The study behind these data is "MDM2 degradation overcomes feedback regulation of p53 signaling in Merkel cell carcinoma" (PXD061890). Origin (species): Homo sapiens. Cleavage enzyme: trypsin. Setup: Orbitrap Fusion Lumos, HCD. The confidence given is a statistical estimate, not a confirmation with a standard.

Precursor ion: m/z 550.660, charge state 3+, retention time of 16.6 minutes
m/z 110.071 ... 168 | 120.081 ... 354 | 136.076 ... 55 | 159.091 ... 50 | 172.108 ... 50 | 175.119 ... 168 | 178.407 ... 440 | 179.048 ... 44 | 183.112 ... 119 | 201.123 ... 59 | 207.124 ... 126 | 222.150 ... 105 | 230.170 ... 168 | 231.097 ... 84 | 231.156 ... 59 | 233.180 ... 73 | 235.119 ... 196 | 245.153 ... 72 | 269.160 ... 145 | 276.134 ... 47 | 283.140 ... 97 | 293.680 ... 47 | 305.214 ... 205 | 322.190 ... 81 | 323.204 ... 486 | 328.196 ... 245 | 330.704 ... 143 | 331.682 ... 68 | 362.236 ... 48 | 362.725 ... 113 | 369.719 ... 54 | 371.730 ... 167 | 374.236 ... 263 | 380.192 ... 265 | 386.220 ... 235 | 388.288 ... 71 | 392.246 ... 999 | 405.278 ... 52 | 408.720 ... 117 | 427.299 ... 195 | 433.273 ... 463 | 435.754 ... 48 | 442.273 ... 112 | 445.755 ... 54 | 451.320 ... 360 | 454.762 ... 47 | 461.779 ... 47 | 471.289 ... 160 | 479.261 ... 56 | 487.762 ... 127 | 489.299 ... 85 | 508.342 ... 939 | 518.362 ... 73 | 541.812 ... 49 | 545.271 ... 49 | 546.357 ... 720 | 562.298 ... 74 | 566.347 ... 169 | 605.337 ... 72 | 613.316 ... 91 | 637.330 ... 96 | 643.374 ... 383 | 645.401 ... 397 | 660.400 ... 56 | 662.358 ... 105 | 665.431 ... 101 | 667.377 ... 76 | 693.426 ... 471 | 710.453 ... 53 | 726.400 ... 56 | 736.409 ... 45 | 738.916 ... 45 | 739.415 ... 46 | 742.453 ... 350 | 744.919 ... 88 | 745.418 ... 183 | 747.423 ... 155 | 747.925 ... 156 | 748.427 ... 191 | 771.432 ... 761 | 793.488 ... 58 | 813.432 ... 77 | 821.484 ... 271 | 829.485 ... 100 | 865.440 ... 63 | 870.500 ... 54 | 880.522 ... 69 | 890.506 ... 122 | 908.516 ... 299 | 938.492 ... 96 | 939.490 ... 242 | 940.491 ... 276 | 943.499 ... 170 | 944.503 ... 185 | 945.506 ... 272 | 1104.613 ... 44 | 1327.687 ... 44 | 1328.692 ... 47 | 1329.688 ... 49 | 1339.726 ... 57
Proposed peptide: [TMTpro]-QLFQSPHGK[TMTpro]
Confidence in the match: very high, 99%
Mods: a TMTpro tag on the N-terminus and a TMTpro tag on K9 | Formula: C63[13C]14H122N16[15N]4O19 | Matched intensity: 37% | Bonds covered: 8 of 8 | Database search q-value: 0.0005 | From protein: Serotransferrin (TF, Q29443) | Measured neutral mass: 1648.958 Da | Order not shown by the fragments: none
Labelled peaks: imm H 110.071, imm F 120.081, cleaved tag 305.214, y3++ 323.204, y4++ 371.730, a1 405.278, b1 433.273, y1 451.320, y2 508.342, a2 518.362, b2 546.357, y3 645.401, a3 665.431, b3 693.426, y4 742.453, a4 793.488, b4 821.484, y5 829.485, a5 880.522, b5-H2O 890.506, b5 908.516, y7 1104.613